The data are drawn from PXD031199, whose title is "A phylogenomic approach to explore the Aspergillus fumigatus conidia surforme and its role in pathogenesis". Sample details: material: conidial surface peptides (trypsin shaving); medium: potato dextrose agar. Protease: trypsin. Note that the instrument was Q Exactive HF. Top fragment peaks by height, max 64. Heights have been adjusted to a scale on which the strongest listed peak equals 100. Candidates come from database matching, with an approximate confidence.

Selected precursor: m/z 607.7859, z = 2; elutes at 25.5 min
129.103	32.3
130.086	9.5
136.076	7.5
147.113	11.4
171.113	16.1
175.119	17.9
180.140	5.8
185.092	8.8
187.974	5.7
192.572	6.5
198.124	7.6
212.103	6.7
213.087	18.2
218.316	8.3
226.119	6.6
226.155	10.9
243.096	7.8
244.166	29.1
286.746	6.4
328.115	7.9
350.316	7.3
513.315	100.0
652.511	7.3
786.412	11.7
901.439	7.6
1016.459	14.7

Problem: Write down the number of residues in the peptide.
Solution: 11 amino acid residues.

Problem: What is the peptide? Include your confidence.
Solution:
* TPDDGTDPQLR (0.99)

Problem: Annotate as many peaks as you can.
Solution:
171.113 → a2
175.119 → y1
185.092 → internal-PD-CO
198.124 → internal-PQ-CO
213.087 → internal-PD
226.119 → internal-PQ
328.115 → internal-PDD
513.315 → y4
786.412 → y7
901.439 → y8
1016.459 → y9

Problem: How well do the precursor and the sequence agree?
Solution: The calculated m/z comes out at 607.7860, for an error of -0.2 ppm.

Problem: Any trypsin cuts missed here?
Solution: No site was missed.

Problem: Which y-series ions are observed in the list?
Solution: y1, y4, y7, y8 and y9.

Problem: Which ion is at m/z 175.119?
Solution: The peak at m/z 175.119 is the ion y1, which here means the last residue (R), charge 1+.